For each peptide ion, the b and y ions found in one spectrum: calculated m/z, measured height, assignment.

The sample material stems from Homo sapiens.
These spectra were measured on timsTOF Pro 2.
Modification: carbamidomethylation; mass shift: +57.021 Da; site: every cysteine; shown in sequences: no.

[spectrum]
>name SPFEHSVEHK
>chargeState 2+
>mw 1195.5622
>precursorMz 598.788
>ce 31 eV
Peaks
284.1717   388 [y2]
332.1605   259 [b3]
413.2143   612 [y3]
461.2031   400 [b4]
512.2827   376 [y4]
598.2620   647 [b5]
599.3148   1000 [y5]
685.2940   129 [b6]
736.3737   259 [y6]
784.3624   565 [b7]
865.4163   412 [y7]
913.4050   588 [b8]
1012.4847   118 [y8]

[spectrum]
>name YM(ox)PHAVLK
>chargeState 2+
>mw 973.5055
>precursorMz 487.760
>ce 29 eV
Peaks
260.1969   831 [y2]
311.1060   761 [b2]
359.2653   591 [y3]
430.3024   352 [y4]
567.3613   549 [y5]
616.2548   324 [b5]
664.4141   1000 [y6]
715.3232   563 [b6]
811.4495   141 [y7]

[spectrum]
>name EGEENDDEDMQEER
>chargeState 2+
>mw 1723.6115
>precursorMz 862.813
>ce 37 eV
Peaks
304.1616   200 [y2]
316.1139   369 [b3]
433.2041   323 [y3]
445.1565   400 [b4]
559.1995   554 [b5]
561.2627   1000 [y4]
674.2264   354 [b6]
692.3032   185 [y5]
789.2534   154 [b7]
807.3301   354 [y6]
936.3727   600 [y7]
1051.3997   708 [y8]
1166.4266   539 [y9]

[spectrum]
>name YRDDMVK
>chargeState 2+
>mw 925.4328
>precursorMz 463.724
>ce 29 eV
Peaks
377.2217   257 [y3]
435.1987   55 [b3]
550.2256   945 [b4]
607.2756   137 [y5]
681.2661   1000 [b5]
780.3345   208 [b6]

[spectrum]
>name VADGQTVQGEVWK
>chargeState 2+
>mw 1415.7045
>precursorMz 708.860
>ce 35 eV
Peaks
286.1397   639 [b3]
333.1921   626 [y2]
343.1612   410 [b4]
432.2605   663 [y3]
471.2198   554 [b5]
561.3031   422 [y4]
572.2675   530 [b6]
618.3246   687 [y5]
671.3359   470 [b7]
746.3832   1000 [y6]
799.3945   277 [b8]
845.4516   410 [y7]
946.4993   518 [y8]
985.4585   241 [b10]
1074.5579   241 [y9]
1084.5270   277 [b11]
1131.5793   133 [y10]
1246.6062   410 [y11]

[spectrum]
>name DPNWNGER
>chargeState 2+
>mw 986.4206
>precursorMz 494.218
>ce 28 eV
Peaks
213.0870   338 [b2]
327.1299   324 [b3]
361.1830   173 [y3]
475.2259   921 [y4]
513.2092   79 [b4]
627.2521   201 [b5]
661.3052   1000 [y5]
775.3482   468 [y6]

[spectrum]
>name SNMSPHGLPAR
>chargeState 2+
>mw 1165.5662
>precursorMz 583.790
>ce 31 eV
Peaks
202.0822   233 [b2]
333.1227   489 [b3]
343.2088   188 [y3]
420.1548   117 [b4]
456.2929   152 [y4]
513.3143   314 [y5]
517.2075   251 [b5]
650.3733   305 [y6]
654.2664   301 [b6]
711.2879   94 [b7]
747.4260   1000 [y7]
824.3719   220 [b8]
834.4581   188 [y8]
965.4985   157 [y9]
992.4619   90 [b10]

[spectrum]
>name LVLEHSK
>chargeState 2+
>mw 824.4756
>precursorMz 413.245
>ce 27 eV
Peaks
213.1598   268 [b2]
234.1448   443 [y2]
371.2037   768 [y3]
500.2463   283 [y4]
613.3304   1000 [y5]
712.3988   443 [y6]

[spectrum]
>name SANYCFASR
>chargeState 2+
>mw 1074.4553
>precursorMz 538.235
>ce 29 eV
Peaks
262.1510   125 [y2]
273.1194   235 [b3]
333.1881   434 [y3]
436.1827   184 [b4]
480.2565   592 [y4]
596.2133   151 [b5]
640.2872   1000 [y5]
803.3505   177 [y6]
901.3509   37 [b8]
917.3934   346 [y7]
988.4305   48 [y8]

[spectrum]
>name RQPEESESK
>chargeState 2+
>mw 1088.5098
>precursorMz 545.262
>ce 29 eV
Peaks
234.1448   422 [y2]
285.1670   625 [b2]
450.2195   797 [y4]
511.2623   312 [b4]
579.2620   1000 [y5]
640.3049   359 [b5]
727.3369   922 [b6]
805.3574   547 [y7]
856.3795   438 [b7]
943.4116   234 [b8]